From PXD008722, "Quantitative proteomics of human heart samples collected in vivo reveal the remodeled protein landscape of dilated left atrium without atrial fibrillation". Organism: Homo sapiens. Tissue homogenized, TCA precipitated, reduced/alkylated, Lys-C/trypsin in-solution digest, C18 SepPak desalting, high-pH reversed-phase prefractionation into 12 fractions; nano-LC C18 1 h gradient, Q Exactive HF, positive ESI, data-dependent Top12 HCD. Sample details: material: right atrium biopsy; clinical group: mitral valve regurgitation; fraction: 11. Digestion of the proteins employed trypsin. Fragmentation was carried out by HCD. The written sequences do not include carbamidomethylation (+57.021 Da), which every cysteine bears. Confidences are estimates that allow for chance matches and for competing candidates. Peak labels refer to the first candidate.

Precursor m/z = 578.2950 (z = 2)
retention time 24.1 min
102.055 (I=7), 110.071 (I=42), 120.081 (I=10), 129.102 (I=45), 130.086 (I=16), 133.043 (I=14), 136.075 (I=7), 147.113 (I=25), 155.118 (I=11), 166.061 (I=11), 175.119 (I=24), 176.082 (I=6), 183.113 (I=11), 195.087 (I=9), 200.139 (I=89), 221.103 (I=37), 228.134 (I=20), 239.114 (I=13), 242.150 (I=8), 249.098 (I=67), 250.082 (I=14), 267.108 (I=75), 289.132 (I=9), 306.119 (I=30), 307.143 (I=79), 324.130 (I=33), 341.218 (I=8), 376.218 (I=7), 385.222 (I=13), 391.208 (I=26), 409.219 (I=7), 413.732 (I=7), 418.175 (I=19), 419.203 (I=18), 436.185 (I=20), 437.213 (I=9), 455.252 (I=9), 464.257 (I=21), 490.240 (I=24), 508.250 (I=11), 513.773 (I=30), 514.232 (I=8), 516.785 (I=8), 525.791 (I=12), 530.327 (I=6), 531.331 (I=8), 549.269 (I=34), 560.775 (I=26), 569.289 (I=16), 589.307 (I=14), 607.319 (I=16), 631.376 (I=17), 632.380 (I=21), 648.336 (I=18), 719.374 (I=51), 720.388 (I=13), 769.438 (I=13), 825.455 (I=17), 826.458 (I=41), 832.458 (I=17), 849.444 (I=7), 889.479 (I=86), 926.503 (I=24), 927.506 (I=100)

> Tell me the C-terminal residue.
Lysine, written K.

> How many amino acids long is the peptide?
Peptide length = 10 residues.

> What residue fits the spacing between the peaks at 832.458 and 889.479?
For a gap of 57.021, the match is glycine (G), with residue mass 57.021.

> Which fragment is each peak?
ion	m/z
y1 +K	147.113
y2 +C	307.143
y3 +E	436.185
y4 +L	549.269
y5 +V	648.336
y6 +A	719.374
y7 +I	832.458
y8 +G	889.479
y9²⁺ +H	513.773
b2 +EH	267.108
b3 +G	324.130
b4 +I	437.213
b5 +A	508.250
b6 +V	607.319
b8 +LE	849.444
y1-H2O	129.102
y1-NH3	130.086
y2-H2O	289.132
y3-H2O	418.175
b2-H2O	249.098
b3-H2O	306.119
b4-H2O	419.203
b5-H2O	490.240
b6-H2O	589.307
a1	102.055
a2	239.114
a4	409.219
prec-H2O²⁺	569.289
int(HG)	195.087
int(GIA)	242.150
int(GIAV)	341.218
H immonium	110.071
C(cam) immonium	133.043

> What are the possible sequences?
EHGIAVLECK
Posterior probability: 99%
Likely also present: NITGHTLLER/2 at m/z 577.32, with y1 175.119, b2 228.134, y4 530.327, y5 631.376, y7 825.455, y8 926.503